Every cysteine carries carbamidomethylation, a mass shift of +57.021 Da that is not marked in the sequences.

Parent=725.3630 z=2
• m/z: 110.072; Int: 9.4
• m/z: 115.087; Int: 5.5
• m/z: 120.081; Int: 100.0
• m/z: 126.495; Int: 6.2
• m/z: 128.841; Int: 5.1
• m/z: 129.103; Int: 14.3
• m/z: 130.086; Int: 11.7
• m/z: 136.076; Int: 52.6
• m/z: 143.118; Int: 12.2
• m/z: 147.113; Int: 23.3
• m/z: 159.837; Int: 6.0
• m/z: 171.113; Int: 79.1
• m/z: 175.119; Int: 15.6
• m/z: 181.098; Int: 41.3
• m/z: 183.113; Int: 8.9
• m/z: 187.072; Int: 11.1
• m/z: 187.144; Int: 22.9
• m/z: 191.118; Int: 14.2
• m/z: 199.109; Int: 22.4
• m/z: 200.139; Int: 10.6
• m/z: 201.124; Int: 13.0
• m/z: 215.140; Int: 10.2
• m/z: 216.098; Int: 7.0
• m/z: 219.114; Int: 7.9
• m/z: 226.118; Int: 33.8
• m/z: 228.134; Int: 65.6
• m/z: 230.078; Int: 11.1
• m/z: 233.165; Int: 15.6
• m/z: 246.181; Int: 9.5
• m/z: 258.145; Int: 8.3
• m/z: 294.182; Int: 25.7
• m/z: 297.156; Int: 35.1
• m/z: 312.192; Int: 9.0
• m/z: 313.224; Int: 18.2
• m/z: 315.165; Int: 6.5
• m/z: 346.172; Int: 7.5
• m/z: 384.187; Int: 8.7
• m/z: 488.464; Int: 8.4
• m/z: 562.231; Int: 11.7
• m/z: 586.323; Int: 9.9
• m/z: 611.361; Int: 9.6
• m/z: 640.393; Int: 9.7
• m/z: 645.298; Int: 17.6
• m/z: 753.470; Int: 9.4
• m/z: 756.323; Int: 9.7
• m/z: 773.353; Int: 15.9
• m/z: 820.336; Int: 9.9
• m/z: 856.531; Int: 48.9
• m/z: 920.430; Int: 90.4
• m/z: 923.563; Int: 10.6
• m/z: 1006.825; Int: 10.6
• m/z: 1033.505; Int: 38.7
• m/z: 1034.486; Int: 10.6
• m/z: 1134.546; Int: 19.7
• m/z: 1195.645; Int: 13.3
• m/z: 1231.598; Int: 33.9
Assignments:
* 175.119 = y1
* 645.298 = y5
* 773.353 = y6
* 920.430 = y7
* 1033.505 = y8
* 1134.546 = y9
* 1231.598 = y10
* 219.114 = b2
* 756.323 = y6-NH3
* 191.118 = a2
* 294.182 = int(PTL-H2O)
* 312.192 = int(PTL)
* 120.081 = imm F
* 136.076 = imm Y
Proposed peptide: FAPTLFQSGYYR
Match probability: 99%
Mods: none | Mass error: +1.8 ppm | Backbone bonds with an ion: 7 of 11 | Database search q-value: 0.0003 | From protein: Peptidase family S41 (TPE_0823, S6A871) | Protein positions: 212-223 | Neutral mass: 1448.711 Da | Residues the ladder does not order: F1-A2, S8-Y11

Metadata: Experimental condition: organism: Treponema pedis; material: cell pellet. Digested with trypsin. The peptides were measured on Q Exactive.